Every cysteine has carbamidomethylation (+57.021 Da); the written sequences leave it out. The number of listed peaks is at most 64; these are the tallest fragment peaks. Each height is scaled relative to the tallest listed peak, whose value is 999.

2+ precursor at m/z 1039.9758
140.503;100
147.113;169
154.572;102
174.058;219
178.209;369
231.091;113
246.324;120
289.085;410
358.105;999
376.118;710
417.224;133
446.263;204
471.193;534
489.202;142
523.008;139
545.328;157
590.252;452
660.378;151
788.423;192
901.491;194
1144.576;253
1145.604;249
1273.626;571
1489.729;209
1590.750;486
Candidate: (ac)-MDSITSEEGGEIENVDAIK
P(correct): 0.99
Modifications: acetylation on the N-terminus
Chemical formula: C85H139N21O37S
Theoretical neutral mass: 2077.9361 Da
Precursor mass error: +0.4 ppm
Explained intensity: 77%
Bonds covered: 12 of 18
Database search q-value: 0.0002
Organism: Trichoplusia ni
Residues whose order the peaks leave open: S6-E7, G9-E11, E13-N14, D16-I18
Fragment annotation: 147.11 (y1), 446.26 (y4), 545.33 (y5), 788.42 (y7), 901.49 (y8), 1144.58 (y11), 1273.63 (y12), 1590.75 (y15), 174.06 (b1), 289.09 (b2), 376.12 (b3), 489.20 (b4), 590.25 (b5), 358.11 (b3-H2O), 471.19 (b4-H2O)

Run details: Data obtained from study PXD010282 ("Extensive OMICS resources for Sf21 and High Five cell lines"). The study's record names Spodoptera frugiperda and Trichoplusia ni. Sample conditions: strain: High Five; material: cells; extract: tryptic peptides, high pH reversed-phase prefractionated; method: MaxQuant Andromeda peak list, HCD FTMS. Proteins were cut into peptides with trypsin. These are deconvoluted peaks, so an ion of higher charge, the precursor included, can appear at its 1+ m/z.